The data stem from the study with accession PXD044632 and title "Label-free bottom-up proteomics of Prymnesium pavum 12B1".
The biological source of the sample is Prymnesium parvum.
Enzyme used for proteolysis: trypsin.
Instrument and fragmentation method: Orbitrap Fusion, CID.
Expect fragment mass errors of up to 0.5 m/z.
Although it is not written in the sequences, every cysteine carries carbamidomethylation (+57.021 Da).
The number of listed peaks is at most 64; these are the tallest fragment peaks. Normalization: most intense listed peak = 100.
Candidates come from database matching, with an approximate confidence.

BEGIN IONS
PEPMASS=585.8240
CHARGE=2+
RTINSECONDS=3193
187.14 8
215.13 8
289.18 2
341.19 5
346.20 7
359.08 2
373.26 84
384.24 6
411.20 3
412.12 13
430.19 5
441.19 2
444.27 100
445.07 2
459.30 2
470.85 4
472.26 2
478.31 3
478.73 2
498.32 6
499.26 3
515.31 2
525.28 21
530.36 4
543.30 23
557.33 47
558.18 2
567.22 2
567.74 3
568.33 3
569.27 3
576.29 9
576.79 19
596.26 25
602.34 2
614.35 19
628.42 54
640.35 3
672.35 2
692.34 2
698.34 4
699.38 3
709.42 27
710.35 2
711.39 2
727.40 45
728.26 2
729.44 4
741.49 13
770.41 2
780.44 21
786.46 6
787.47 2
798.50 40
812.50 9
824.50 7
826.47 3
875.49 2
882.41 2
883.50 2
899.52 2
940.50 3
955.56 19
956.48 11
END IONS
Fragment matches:
373.26	y3 +PTR
444.27	y4 +A
557.33	y5 +L
628.42	y6 +A
741.49	y7 +L
812.50	y8 +A
940.50	y9 +Q
470.85	y9 2+
430.19	b4
543.30	b5 +L
614.35	b6 +A
727.40	b7 +L
798.50	b8 +A
341.19	b3-H2O
412.12	b4-H2O
525.28	b5-H2O
596.26	b6-H2O
709.42	b7-H2O
780.44	b8-H2O
576.79	parent-H2O 2+
558.18	y5 iso1
728.26	b7 iso1
Possible identities:
* ETQALALAPTR, very high, 99%
Formula: C50H87N15O17
Theoretical neutral mass: 1169.6404 Da
Error: -6.0 ppm
Matched intensity: 78%
Backbone bonds with an ion: 7 of 10
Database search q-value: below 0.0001
From protein: RNA helicase (AB1Y20_001007, A0AB34K721)
Position in protein: 87-97
Measured neutral mass: 1169.633 Da
Residues whose order the peaks leave open: E1-T2, P9-R11